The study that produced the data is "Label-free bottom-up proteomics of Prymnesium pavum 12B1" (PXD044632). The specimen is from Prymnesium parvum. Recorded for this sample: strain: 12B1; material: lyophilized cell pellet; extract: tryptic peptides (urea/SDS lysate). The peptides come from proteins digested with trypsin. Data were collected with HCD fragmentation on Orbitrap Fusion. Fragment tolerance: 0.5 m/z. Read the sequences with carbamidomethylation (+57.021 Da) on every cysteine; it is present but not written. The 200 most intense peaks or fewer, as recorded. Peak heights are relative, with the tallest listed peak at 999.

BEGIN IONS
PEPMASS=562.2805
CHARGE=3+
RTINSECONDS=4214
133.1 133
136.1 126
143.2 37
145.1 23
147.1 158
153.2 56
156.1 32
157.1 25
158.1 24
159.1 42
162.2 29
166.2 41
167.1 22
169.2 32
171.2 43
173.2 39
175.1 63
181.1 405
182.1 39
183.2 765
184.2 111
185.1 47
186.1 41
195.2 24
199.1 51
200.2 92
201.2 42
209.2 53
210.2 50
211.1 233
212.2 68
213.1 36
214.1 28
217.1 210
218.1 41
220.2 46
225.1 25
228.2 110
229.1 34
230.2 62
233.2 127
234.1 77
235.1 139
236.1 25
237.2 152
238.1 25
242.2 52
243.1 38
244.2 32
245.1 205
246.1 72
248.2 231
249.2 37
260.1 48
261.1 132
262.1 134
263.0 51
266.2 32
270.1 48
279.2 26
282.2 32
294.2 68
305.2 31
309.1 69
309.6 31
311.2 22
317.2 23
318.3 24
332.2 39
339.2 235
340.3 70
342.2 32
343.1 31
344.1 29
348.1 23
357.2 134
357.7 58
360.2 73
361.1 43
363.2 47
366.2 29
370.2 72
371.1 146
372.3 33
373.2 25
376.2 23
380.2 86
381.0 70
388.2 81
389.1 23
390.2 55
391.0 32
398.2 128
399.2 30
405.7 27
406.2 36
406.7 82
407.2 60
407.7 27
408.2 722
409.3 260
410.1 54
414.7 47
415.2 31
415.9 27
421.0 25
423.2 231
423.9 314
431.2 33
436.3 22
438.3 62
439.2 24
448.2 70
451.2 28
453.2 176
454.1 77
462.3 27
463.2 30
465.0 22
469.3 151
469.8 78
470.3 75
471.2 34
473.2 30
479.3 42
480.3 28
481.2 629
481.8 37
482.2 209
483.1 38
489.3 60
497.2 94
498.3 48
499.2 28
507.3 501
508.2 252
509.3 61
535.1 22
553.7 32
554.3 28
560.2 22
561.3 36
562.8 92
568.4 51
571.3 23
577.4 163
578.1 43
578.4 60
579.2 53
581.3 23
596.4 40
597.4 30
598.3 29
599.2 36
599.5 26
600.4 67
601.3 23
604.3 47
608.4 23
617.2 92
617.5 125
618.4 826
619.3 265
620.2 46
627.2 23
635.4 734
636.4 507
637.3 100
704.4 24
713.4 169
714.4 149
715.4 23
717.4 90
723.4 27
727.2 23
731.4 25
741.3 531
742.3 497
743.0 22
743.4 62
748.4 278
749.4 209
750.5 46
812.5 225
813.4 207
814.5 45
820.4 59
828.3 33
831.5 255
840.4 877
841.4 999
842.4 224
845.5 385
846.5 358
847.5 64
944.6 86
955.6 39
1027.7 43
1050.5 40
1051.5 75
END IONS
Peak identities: 136.1 imm Y, 147.1 y1, 217.1 a2, 245.1 b2, 248.2 y2, 371.1 b6²⁺, 408.2 y3, 409.3 y3+i, 423.2 y7²⁺, 453.2 a4, 469.3 b8²⁺, 481.2 b4 or y12³⁺, 507.3 y4, 618.4 y5-NH3, 619.3 y5-NH3+i, 635.4 y5, 713.4 a6, 741.3 b6, 748.4 y6, 840.4 b7, 845.5 y7, 944.6 y8, 1050.5 b9
Possible sequences:
  DEVHPYVPIQVCTK (firm)
Formula: C75H117N19O23S
Theoretical neutral mass: 1683.8290 Da
Error: -5.6 ppm
Intensity explained: 36%
Backbone bonds with an ion: 9 of 13
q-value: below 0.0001
From protein: cellulose 1,4-beta-cellobiosidase (non-reducing end) (AB1Y20_001061, A0AB34K770)
Protein's organism: Prymnesium parvum
Observed mass: 1683.820 Da